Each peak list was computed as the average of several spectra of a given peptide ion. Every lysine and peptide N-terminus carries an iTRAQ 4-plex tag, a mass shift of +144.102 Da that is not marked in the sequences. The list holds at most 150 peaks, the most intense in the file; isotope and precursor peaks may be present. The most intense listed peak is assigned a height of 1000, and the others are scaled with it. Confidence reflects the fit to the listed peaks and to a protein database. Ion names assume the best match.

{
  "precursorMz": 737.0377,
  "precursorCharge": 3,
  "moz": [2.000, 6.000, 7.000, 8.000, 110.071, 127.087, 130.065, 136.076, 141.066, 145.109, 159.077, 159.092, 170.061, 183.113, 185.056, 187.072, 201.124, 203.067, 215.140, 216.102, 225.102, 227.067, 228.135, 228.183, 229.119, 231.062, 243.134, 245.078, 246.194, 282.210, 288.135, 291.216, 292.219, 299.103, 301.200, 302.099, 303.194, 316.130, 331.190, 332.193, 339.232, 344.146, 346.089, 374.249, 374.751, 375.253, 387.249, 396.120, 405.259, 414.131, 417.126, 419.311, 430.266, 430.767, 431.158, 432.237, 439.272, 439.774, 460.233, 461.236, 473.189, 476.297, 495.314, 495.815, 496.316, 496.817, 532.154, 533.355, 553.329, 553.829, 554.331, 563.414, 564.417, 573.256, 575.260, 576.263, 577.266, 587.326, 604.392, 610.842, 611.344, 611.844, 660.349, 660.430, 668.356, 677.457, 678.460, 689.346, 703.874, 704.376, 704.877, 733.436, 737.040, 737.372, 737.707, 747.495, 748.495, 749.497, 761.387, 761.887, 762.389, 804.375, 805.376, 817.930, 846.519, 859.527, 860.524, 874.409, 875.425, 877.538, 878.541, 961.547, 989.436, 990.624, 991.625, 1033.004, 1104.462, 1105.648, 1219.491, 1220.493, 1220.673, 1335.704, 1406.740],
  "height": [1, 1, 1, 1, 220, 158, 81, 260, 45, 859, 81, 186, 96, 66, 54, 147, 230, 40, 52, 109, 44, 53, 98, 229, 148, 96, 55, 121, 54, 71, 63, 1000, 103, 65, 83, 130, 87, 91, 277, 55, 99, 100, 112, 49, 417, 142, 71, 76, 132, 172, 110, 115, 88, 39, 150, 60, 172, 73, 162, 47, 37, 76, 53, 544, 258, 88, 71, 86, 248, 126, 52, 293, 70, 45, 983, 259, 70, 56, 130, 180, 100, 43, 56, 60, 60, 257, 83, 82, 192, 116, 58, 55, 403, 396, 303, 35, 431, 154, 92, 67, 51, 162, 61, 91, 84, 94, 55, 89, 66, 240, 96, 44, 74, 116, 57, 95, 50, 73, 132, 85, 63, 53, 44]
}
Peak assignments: 291.216 y1 +K, 563.414 y2 +K, 282.210 y2++, 677.457 y3 +N, 339.232 y3++, 748.495 y4 +A, 374.751 y4++, 877.538 y5 +E, 439.272 y5++, 990.624 y6 +L, 495.815 y6++, 1105.648 y7 +D, 553.329 y7++, 1220.673 y8 +D, 610.842 y8++, 1335.704 y9 +D, 668.356 y9++, 1406.740 y10 +A, 703.874 y10++, 761.387 y11++ +D, 817.930 y12++ +I, 331.190 b1 +W, 460.233 b2 +E, 575.260 b3 +D, 874.409 b6 +IDA, 989.436 b7 +D, 1104.462 b8 +D, 1219.491 b9 +D, 660.430 y3-NH3, 859.527 y5-H2O, 430.266 y5-H2O++, 303.194 a1, 432.237 a2, 737.040 parent+++, 159.077 int DA-CO, 187.072 int DA, 201.124 int DI-CO, 203.067 int DD-CO, 215.140 int LE-CO, 227.067 int ED-H2O, 229.119 int DI, 231.062 int DD, 243.134 int LE, 245.078 int ED, 302.099 int DAD, 344.146 int DID, 346.089 int DDD, 387.249 int NK, 417.126 int DADD, 473.189 int EDID, 587.326 int EANK, 159.092 imm W, 145.109 tag ion, 292.219 y1 iso1, 332.193 b1 iso1, 375.253 y4++ iso1, 430.767 y5-H2O++ iso1, 439.774 y5++ iso1, 461.236 b2 iso1, 496.316 y6++ iso1, 496.817 y6++ iso2, 553.829 y7++ iso1, 554.331 y7++ iso2, 564.417 y2 iso1, 576.263 b3 iso1, 577.266 b3 iso2, 611.344 y8++ iso1, 611.844 y8++ iso2, 678.460 y3 iso1, 704.376 y10++ iso1, 704.877 y10++ iso2, 737.372 parent+++ iso1, 737.707 parent+++ iso2, 749.497 y4 iso1, 761.887 y11++ iso1, 762.389 y11++ iso2, 860.524 y5-H2O iso1, 875.425 b6 iso1, 878.541 y5 iso1, 991.625 y6 iso1, 1220.493 b9 iso1
Peptide matches:
#1 WEDIDADDDLEANKK, probability 99%
Modified residues: only the fixed ones | Elemental formula: C87[13C]9H149N22[15N]3O34 | Backbone bonds with an ion: 14 of 14 | Order not fixed by the main ion series: none

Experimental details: The sample is from Plasmodium falciparum. Spectra were acquired by HCD fragmentation.